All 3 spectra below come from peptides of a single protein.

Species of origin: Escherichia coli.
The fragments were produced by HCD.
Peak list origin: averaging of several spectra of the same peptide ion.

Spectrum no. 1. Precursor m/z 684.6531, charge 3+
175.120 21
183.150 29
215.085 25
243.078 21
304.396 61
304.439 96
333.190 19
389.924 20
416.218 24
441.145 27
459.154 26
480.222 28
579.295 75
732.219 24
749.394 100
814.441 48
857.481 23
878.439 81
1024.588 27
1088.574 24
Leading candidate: C(pyrocam)VDTSM(ox)GLTPLEGLVM(ox)GTR
Conf.: 0.99
Annotated peaks:
175.120,y1
215.085,a2
243.078,b2
333.190,y3
416.218,y4-CH4SO
441.145,b4-H2O
459.154,b4
480.222,y4
579.295,y5
732.219,b7-H2O
749.394,y7
814.441,y8-CH4SO
878.439,y8
1024.588,y10-CH4SO
1088.574,y10

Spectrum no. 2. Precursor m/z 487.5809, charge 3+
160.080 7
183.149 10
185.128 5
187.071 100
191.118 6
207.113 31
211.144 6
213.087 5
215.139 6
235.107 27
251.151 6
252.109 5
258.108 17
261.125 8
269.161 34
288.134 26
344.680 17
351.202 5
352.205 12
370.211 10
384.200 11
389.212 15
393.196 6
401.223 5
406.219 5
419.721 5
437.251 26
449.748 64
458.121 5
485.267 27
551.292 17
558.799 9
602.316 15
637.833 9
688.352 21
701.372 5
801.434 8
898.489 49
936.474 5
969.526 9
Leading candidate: DAASFAPLHNPAHL
Conf.: 0.99
Annotated peaks:
183.149,internal PL-CO
187.071,b2
207.113,internal SF-CO
211.144,internal PL
235.107,internal SF
251.151,y2-H2O
252.109,internal HN
258.108,b3
269.161,y2
344.680,y6++
401.223,y7++
437.251,y4
449.748,y8++
485.267,y9++
551.292,y5
558.799,y10++
602.316,y11++
637.833,y12++
688.352,y6
801.434,y7
898.489,y8
969.526,y9

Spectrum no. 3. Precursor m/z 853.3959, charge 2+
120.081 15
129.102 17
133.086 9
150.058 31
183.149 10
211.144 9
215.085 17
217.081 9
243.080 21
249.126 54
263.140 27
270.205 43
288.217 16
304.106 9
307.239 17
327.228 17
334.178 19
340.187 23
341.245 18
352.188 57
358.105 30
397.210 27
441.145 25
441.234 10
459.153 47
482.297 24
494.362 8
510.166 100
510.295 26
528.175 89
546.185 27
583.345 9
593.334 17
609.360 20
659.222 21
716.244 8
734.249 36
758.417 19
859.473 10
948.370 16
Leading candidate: C(pyrocam)VDTSMGLTPLEGLVM
Conf.: 0.99
Annotated peaks:
150.058,y1
183.149,internal PL-CO
211.144,internal PL
215.085,a2
217.081,internal DT
243.080,b2
249.126,y2
340.187,internal PLE
358.105,b3
397.210,internal PLEG
441.145,b4-H2O
441.234,internal TPLE
459.153,b4
510.295,internal PLEGL
528.175,b5-H2O
546.185,b5
609.360,internal PLEGLV
659.222,b6-H2O
716.244,b7-H2O
734.249,b7
758.417,y7
948.370,b9

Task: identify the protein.
Acetate kinase (ackA, P0A6A3).

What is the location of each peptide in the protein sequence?
DAASFAPLHNPAHL (115-128), CVDTSMGLTPLEGLVM (225-240), CVDTSMGLTPLEGLVMGTR (225-243).

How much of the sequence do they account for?
Coverage: 33 of 400 residues, 8%.